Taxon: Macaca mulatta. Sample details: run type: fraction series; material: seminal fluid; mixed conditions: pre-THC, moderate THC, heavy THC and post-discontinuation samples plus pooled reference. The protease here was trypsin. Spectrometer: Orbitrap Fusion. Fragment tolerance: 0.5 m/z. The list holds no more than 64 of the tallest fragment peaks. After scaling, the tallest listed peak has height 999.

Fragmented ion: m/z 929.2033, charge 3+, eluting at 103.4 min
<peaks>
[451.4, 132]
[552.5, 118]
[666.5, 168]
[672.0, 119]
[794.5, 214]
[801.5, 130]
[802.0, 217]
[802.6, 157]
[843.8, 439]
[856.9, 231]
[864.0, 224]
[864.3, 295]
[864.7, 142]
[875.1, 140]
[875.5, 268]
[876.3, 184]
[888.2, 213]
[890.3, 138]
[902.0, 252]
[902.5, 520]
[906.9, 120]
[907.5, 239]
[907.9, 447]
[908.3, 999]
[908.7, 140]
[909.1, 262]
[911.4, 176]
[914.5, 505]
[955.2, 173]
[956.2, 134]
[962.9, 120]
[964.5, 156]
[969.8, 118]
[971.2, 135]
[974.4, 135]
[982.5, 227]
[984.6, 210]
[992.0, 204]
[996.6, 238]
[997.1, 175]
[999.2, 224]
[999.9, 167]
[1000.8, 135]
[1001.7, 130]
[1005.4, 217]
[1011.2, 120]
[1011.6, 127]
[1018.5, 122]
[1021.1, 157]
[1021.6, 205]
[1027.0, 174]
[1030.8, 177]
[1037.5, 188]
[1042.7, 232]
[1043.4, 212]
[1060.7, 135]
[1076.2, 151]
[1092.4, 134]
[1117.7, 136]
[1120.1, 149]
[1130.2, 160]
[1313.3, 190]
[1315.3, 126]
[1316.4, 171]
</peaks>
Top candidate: (tmtpro)-FN(deam)K(tmtpro)PFVFLM(ox)IEQNTK(tmtpro) - 0.45; alternatively anything else - 0.55
Precursor neutral mass: 2784.588 Da
Explained peaks: y1 at 451.4, y2 at 552.5, y3 at 666.5, y4 at 794.5, b6^2 at 672.0, b8^2 at 802.0, b9^2 at 875.5, b11^2 at 996.6, b12^2 at 1060.7, b13^2 at 1117.7